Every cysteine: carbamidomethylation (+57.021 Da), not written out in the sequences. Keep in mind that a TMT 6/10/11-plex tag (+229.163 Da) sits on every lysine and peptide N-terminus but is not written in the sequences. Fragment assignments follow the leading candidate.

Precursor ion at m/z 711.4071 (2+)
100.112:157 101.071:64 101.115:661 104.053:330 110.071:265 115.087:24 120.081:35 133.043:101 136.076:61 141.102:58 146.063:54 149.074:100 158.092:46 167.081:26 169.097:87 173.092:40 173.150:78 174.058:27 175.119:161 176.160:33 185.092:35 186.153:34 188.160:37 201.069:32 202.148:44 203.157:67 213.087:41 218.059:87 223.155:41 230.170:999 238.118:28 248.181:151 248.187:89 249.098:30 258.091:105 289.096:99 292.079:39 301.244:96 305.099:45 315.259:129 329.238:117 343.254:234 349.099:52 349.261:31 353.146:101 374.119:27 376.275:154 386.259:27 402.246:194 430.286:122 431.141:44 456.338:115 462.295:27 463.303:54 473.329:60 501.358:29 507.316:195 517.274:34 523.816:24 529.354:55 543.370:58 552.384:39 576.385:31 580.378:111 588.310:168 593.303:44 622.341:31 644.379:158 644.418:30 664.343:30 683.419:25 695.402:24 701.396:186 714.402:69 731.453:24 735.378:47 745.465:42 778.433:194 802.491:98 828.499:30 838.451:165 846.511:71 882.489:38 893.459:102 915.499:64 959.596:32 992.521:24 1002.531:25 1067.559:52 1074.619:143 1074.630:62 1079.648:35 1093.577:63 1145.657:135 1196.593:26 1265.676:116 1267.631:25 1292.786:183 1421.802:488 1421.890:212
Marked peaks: 376.275: y1; 507.316: y2; 622.341: y3; 778.433: y5; 893.459: y6; 992.521: y7; 1093.577: y8; 329.238: b1; 430.286: b2; 529.354: b3; 644.379: b4; 701.396: b5; 915.499: b7; 301.244: a1; 501.358: a3; 1421.802: prec; 104.053: imm. M; 230.170: whole tag
Candidate peptides:
#1 VTVN[Deamidated]GVDMK: firm
Modified residues: deamidation on N4; Share of listed intensity explained: 35%; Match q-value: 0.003; Protein: IgGFc-binding protein (FCGBP, Q9Y6R7); Protein's organism: Homo sapiens

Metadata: This one is from Homo sapiens. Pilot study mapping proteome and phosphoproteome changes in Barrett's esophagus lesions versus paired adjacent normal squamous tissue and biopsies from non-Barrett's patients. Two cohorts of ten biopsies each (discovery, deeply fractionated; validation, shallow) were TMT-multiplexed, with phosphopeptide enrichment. Sample details: material: esophageal biopsy; multiplexed: Barrett's esophagus, paired adjacent normal and non-Barrett's control biopsies. Digest: trypsin. Spectra from Q Exactive HF-X. Multiply charged fragments may be listed at their singly charged m/z, since the data were charge-deconvoluted.